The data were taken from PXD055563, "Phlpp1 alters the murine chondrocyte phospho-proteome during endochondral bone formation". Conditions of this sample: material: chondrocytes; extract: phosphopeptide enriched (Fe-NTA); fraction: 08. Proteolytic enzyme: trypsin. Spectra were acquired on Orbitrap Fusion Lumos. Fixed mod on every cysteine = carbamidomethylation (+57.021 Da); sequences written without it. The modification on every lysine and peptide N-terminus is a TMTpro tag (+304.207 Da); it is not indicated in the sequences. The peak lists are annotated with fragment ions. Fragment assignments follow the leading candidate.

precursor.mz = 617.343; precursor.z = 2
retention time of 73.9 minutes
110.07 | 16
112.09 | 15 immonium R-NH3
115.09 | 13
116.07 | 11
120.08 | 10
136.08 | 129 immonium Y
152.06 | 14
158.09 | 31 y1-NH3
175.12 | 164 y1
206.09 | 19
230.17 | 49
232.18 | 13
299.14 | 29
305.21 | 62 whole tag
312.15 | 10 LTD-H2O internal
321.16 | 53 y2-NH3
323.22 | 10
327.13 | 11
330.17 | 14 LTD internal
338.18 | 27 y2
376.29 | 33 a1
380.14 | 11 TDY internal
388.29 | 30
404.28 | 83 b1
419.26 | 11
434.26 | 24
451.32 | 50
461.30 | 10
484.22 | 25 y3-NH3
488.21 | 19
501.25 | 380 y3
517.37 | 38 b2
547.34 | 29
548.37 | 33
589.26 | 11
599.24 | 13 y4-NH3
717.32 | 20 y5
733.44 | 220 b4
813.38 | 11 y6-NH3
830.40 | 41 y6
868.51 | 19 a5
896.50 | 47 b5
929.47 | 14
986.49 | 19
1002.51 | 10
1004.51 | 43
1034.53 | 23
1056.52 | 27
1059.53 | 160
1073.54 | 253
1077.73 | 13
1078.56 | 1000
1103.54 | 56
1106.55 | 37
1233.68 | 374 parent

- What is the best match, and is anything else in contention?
  VLTDYYR
How sure: 0.99

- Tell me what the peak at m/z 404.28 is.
  m/z 404.28 is identified as b1, representing the first residue (V), charge 1+.